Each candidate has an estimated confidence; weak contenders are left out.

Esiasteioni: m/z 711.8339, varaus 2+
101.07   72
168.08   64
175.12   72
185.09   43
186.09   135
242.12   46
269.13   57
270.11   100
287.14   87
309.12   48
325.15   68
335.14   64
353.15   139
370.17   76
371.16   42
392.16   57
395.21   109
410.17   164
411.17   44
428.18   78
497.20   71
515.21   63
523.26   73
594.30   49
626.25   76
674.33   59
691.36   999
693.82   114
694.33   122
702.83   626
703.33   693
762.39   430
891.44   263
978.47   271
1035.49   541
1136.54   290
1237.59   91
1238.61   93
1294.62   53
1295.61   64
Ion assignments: 175.12 -> y1, 395.21 -> y3, 523.26 -> y4, 594.30 -> y5, 691.36 -> y6, 762.39 -> y7, 891.44 -> y8, 978.47 -> y9, 1035.49 -> y10, 1136.54 -> y11, 1237.59 -> y12, 1294.62 -> y13, 186.09 -> b2, 287.14 -> b3, 674.33 -> y6-NH3, 168.08 -> b2-H2O, 269.13 -> b3-H2O, 270.11 -> b3-NH3, 370.17 -> b4-H2O, 371.16 -> b4-NH3, 428.18 -> b5-NH3, 515.21 -> b6-NH3, 101.07 -> a1, 702.83 -> precursor-H2O++, 703.33 -> precursor-NH3++, 1238.61 -> y12 iso1
Leading candidate: QGTTGSEAPAQGYR, probability 0.90
Chemical formula: C58H91N19O23 | Calculated mass: 1421.6535 Da | Precursor mass error: -0.2 ppm | Backbone bonds with an ion: 12 of 13 | Protein: tetrahydrofolate synthase (DEACI_0067, A0A8S0Y1E5) | Order not fixed by the main ion series: G12-Y13

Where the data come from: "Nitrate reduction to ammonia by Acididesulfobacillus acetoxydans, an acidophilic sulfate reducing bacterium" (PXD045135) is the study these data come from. The sample was prepared from Acididesulfobacillus acetoxydans. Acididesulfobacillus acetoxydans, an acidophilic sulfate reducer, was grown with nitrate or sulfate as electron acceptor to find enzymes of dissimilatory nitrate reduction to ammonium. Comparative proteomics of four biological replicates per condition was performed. Sample conditions: strain: DSM 29876; material: cells; medium: anoxic basal medium with glycerol and yeast extract; time: mid-exponential phase; treatment: nitrate as electron acceptor (20 mM nitrate). Digest: trypsin. Mass spectrometer: Orbitrap Exploris 480. Fragmentation method: HCD.